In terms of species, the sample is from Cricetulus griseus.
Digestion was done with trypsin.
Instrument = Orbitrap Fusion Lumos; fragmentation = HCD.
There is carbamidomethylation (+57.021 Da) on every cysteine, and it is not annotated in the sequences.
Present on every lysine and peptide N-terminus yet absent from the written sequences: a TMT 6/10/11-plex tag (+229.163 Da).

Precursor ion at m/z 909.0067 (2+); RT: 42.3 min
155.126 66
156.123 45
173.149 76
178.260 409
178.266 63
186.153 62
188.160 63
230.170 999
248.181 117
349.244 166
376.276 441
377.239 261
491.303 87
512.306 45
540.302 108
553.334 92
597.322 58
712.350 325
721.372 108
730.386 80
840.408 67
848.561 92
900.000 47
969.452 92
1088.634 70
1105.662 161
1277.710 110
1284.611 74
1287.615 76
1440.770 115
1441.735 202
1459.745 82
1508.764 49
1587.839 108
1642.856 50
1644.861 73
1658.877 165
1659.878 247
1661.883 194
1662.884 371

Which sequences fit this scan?
FYGDQEKDK (confidence 99%)

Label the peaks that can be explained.
230.170: tag ion
376.276: y1
712.350: b4
377.239: b1
1441.735: b8
349.244: a1
1105.662: y5
1440.770: y8
1277.710: y7
540.302: b2
721.372: b8^2+
848.561: y3
969.452: b6
553.334: y5^2+
491.303: y2
1088.634: y5-NH3
840.408: b5
597.322: b3
900.000: precursor-H2O^2+
512.306: a2

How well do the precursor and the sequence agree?
The m/z should be 909.0061 in theory, so the error is +0.7 ppm.

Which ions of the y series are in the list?
y1, y2, y3, y5, y7 and y8.